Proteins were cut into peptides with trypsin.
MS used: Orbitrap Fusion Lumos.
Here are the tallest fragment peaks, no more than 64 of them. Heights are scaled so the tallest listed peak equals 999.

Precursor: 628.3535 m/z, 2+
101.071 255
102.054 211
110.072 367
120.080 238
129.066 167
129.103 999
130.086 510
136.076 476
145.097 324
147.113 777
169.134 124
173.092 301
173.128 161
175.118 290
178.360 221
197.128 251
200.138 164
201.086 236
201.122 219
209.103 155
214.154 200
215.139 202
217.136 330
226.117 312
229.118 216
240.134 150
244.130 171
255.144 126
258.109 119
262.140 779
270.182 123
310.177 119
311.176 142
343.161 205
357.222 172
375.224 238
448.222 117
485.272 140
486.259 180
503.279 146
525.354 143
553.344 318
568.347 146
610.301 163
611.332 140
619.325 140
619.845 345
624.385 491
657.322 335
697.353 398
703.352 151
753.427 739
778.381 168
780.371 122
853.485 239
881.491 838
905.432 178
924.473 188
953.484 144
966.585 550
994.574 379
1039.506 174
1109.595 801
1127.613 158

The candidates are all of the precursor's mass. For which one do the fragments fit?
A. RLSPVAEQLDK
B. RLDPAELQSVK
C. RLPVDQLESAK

A
Series b and y, matched ions: 12 for A, 2 for B and 2 for C.

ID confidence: firm
What each peak is: 101.071 = immonium Q, 102.054 = immonium E, 129.103 = y1-18, 130.086 = y1-17, 147.113 = y1, 244.130 = y2-18, 262.140 = y2, 357.222 = b3, 375.224 = y3, 485.272 = y4-18, 486.259 = y4-17, 503.279 = y4, 525.354 = a5, 553.344 = b5, 619.845 = prec-17^2, 624.385 = b6, 703.352 = y6, 753.427 = b7, 853.485 = a8, 881.491 = b8, 994.574 = b9, 1109.595 = b10